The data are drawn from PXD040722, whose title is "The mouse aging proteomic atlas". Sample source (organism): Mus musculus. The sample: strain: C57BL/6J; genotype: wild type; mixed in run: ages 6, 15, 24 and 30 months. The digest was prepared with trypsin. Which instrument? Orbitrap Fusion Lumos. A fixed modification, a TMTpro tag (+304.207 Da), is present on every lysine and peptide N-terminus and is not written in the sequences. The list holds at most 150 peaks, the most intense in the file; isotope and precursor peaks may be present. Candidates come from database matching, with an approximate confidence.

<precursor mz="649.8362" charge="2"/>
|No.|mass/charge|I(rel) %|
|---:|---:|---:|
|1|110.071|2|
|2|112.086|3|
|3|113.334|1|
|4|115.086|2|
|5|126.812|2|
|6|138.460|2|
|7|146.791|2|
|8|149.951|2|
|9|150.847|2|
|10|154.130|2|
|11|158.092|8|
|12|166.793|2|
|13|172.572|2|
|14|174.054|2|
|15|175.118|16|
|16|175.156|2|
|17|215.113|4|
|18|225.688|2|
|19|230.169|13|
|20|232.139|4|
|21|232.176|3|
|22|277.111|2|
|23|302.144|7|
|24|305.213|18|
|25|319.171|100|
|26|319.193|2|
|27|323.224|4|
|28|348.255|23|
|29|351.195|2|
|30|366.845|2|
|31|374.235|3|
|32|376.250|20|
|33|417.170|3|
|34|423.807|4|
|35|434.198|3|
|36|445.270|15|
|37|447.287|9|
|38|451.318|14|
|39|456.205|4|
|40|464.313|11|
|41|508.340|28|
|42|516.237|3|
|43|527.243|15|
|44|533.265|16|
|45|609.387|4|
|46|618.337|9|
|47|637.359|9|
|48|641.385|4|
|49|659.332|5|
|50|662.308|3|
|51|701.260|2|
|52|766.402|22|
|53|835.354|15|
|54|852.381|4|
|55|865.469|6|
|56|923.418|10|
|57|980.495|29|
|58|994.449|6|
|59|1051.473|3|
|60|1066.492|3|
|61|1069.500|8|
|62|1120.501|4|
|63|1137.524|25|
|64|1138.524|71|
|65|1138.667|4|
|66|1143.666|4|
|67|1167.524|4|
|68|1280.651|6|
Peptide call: AAW(kyn)EVDSGR
Assignment confidence: 0.90
Modified residues: oxidation to kynurenine on W3 | Chemical formula: C49[13C]7H88N14[15N]2O19 | Monoisotopic mass: 1297.6587 Da | Precursor error: -0.7 ppm | Intensity explained: 52% | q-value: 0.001 | Source protein: Medium-chain specific acyl-CoA dehydrogenase, mitochondrial (Acadm, P45952) | Protein positions: 340-348 | Order not shown by the fragments: none
Identified fragments: Imm-R-NH3 112.086 | y1-NH3 158.092 | y1 175.118 | y2-NH3 215.113 | y2 232.139 | y3-NH3 302.144 | cleaved tag 305.213 | y3 319.171 | a1 348.255 | b1 376.250 | y4-NH3 417.170 | y4 434.198 | b2 447.287 | y5-NH3 516.237 | y5 533.265 | b3 637.359 | y6 662.308 | b4 766.402 | y7-NH3 835.354 | y7 852.381 | b5 865.469 | y8 923.418 | b6 980.495